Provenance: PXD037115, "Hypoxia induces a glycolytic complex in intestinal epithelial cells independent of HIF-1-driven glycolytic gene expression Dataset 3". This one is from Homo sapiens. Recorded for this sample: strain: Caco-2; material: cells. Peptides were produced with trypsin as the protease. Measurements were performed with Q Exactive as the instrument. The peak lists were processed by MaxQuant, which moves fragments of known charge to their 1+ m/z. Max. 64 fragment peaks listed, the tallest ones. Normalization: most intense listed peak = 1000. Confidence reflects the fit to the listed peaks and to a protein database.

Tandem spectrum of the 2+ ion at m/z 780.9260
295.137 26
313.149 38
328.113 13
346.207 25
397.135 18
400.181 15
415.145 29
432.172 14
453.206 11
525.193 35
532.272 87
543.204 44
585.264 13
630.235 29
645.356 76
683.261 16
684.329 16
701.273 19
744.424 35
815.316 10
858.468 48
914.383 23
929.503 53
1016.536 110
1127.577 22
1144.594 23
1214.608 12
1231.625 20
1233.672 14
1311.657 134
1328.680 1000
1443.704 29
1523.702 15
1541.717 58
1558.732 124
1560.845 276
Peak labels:
b10: 1016.536
y8-H2O: 858.468
precursor: 1560.845
Interpretation: TAGVKVETTEDLVAK [about even, 60%]
Observed mass: 1559.837 Da